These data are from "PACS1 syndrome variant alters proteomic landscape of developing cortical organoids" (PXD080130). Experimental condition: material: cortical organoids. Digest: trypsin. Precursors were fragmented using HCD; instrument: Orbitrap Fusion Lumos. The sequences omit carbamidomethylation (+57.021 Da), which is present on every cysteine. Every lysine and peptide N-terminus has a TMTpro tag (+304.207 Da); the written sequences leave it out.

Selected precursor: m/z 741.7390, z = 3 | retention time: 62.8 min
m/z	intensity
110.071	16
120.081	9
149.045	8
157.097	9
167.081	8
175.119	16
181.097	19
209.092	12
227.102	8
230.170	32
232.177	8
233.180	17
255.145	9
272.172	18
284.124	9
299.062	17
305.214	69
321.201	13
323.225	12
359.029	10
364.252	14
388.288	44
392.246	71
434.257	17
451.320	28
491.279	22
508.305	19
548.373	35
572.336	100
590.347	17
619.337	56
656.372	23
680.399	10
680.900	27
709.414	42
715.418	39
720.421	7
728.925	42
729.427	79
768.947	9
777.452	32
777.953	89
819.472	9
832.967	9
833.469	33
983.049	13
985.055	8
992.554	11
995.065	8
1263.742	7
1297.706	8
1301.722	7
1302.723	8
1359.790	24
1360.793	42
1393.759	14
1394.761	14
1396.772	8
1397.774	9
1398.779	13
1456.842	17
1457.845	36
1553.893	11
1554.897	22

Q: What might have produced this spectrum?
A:
- SPT(+79.97)PPPSSKPSSIPR (confidence 0.99)

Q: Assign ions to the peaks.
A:
175.12,y1
255.15,y2-17
272.17,y2
305.21,intact tag
364.25,a1
392.25,b1
572.34,b3-98
656.37,y6
680.40,y10^2+
728.93,y11^2+
777.45,y12^2+
1359.79,y10
1456.84,y11
1553.89,y12